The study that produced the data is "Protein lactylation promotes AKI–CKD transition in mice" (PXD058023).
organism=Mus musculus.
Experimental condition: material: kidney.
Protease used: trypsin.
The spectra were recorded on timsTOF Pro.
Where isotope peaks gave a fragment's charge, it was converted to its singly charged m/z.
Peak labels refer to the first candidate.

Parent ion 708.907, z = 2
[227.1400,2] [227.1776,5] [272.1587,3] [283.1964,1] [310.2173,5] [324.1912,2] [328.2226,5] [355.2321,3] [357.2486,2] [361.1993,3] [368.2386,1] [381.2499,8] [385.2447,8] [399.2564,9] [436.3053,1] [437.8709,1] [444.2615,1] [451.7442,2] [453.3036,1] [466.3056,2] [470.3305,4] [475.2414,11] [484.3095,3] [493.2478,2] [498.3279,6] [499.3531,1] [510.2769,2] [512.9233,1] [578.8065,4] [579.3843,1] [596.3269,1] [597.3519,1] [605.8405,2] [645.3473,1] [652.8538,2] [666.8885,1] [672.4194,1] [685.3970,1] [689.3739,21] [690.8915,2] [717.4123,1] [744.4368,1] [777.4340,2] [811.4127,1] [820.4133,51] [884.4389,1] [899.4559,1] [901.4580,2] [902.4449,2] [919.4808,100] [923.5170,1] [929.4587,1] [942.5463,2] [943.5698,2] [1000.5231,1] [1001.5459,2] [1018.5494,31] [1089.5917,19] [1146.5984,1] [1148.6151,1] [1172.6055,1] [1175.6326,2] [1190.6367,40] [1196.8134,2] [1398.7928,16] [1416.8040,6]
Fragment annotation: b(2)+ = 227.1776, internal TAV = 272.1587, b(3)+ = 328.2226, y(2)+ = 361.1993, b(4)-H2O+ = 381.2499, internal ITAV = 385.2447, b(4)+ = 399.2564, a(5)+ = 470.3305, y(3)+ = 475.2414, b(5)+ = 498.3279, b(6)-H2O+ = 579.3843, y(4)+ = 689.3739, y(5)+ = 820.4133, y(6)+ = 919.4808, y(7)+ = 1018.5494, y(8)+ = 1089.5917, y(9)+ = 1190.6367, precursor+ = 1416.8040
Ranking:
1. LITAVVMK(hib)NWR - 0.90
Theoretical neutral mass: 1415.7959 Da
Source protein: Protein transport protein Sec31A (Sec31a, Q3UPL0)
Residues: 627-637
Protein's organism: Mus musculus
Neutral mass: 1415.799 Da
Residues the ladder does not order: W10-R11